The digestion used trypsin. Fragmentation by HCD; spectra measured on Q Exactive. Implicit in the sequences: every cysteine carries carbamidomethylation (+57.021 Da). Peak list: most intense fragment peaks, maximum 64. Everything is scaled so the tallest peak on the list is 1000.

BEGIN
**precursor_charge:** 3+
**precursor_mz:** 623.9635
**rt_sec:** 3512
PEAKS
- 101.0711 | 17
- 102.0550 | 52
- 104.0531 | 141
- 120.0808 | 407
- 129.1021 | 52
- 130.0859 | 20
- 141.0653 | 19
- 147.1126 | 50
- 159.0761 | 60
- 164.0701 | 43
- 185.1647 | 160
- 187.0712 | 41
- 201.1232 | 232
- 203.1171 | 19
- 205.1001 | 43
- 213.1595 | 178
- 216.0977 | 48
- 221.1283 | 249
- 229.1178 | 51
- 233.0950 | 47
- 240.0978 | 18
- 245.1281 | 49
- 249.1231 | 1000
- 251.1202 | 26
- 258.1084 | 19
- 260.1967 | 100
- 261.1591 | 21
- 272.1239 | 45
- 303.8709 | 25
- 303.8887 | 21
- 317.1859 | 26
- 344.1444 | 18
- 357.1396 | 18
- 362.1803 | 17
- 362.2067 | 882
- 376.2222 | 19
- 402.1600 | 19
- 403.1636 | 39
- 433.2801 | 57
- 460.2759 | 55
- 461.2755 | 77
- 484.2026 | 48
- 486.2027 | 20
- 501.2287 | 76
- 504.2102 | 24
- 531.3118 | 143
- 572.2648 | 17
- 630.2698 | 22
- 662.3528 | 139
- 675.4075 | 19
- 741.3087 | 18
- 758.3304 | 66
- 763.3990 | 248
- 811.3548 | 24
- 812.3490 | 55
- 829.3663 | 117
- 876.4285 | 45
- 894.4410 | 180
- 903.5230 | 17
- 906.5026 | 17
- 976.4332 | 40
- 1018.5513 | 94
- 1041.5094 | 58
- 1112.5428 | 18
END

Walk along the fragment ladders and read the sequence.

A precursor at m/z 623.9635 with charge 3+ means a neutral mass of 1868.869 Da.

y ions, from the C-terminus, starting at water plus a proton (19.018):
y1 147.1126: +128.0948 = K
y2 260.1967: +113.0841 = L/I
y4 460.2759: +200.0792 = a gap that may be A + E (this step gives no order)
y5 531.3118: +71.0359 = A
y6 662.3528: +131.0410 = M
y7 763.3990: +101.0462 = T
y8 894.4410: +131.0420 = M
y9 1041.5094: +147.0684 = F
y10 1112.5428: +71.0334 = A
From the final y ion to the full peptide (MH+): 757.33 = a stretch that the mass alone does not identify

From a start of one proton (1.007), the b ions read from the N-terminal end:
b? 187.0712: +186.0639 = a gap that may be W, or A + D, or E + G (this step gives no order)
b? 402.1600: +215.0888 = a gap that may be N + T, or Q + S (this step gives no order)
b? 501.2287: +99.0687 = V
b? 630.2698: +129.0411 = E
b? 758.3304: +128.0606 = Q
b? 829.3663: +71.0359 = A
b? 976.4332: +147.0669 = F

What the steps support is {186.0639}{215.0888}VEQAFMTMA{200.0792}LK; they leave the rest open. L = Leu or Ile.

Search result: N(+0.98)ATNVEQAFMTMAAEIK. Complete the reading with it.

186.0639 Da is N(+0.98)A, whose residues add up to 186.064.
215.0888 Da is TN, whose residues add up to 215.091.
200.0792 Da is AE, whose residues add up to 200.080.
The peptide's calculated mass is 1868.865 Da.

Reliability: fairly confident
Peak labels: 120.08 (imm(F)), 763.40 (y7), 894.44 (y8), 531.31 (y5), 104.05 (imm(M)), 662.35 (y6), 829.37 (b8), 260.20 (y2), 501.23 (b5), 758.33 (b7), 159.08 (a2), 1041.51 (y9), 460.28 (y4), 129.10 (y1-H2O), 102.06 (imm(E)), 147.11 (y1), 484.20 (b5-NH3), 272.12 (int. AAE), 876.43 (y8-H2O), 187.07 (b2), 976.43 (b9), 403.16 (int. MAAE), 811.35 (b8-H2O), 630.27 (b6), 130.09 (y1-NH3), 402.16 (b4), 741.31 (b7-NH3), 1112.54 (y10), 101.07 (imm(Q))